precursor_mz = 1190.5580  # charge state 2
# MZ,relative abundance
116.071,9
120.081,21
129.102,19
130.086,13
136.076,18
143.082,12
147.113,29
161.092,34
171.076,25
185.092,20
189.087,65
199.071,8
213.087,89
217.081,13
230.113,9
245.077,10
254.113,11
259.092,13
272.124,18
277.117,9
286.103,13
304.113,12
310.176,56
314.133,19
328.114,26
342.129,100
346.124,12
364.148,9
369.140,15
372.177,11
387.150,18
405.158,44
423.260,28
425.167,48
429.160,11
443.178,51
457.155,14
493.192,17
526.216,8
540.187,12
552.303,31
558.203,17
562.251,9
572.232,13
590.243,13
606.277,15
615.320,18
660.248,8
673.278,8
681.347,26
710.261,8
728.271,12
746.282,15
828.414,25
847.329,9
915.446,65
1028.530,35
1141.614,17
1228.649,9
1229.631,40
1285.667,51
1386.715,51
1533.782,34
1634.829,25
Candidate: TSTDPDETFTGSLLSFEELYK (0.99)
Monoisotopic mass: 2379.1006 Da
Precursor error: +0.4 ppm
Explained intensity: 83%
Bonds covered: 16 of 20
Neutral mass: 2379.101 Da
Order taken from the database: T1-S2, T3-D4, P5-E7
Assigned peaks: 147.113 (y1); 310.176 (y2); 423.260 (y3); 552.303 (y4); 681.347 (y5); 828.414 (y6); 915.446 (y7); 1028.530 (y8); 1141.614 (y9); 1228.649 (y10); 1285.667 (y11); 1386.715 (y12); 1533.782 (y13); 1634.829 (y14); 189.087 (b2); 405.158 (b4); 746.282 (b7); 847.329 (b8); 129.102 (y1-H2O); 130.086 (y1-NH3); 171.076 (b2-H2O); 272.124 (b3-H2O); 387.150 (b4-H2O); 728.271 (b7-H2O); 161.092 (a2); 185.092 (internal DP-CO); 199.071 (internal TD-H2O); 213.087 (internal DP); 217.081 (internal TD); 245.077 (internal DE); 259.092 (internal EE); 277.117 (internal FE); 286.103 (internal STD-H2O); 304.113 (internal STD); 314.133 (internal TDP); 328.114 (internal DPD); 342.129 (internal PDE); 346.124 (internal DET); 364.148 (internal SFE); 372.177 (internal EEL); 429.160 (internal TDPD); 443.178 (internal PDET); 457.155 (internal DPDE); 493.192 (internal DETF); 590.243 (internal PDETF); 120.081 (Imm-F); 136.076 (Imm-Y)

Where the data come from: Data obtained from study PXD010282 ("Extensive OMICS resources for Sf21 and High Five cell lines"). Species listed for the study: Spodoptera frugiperda and Trichoplusia ni. Conditions of this sample: strain: Sf21; material: cells; extract: tryptic peptides, high pH reversed-phase prefractionated; method: MaxQuant Andromeda peak list, HCD FTMS. Proteolysis was carried out with trypsin. Fragment peaks have been charge-reduced to 1+ wherever their charge could be determined.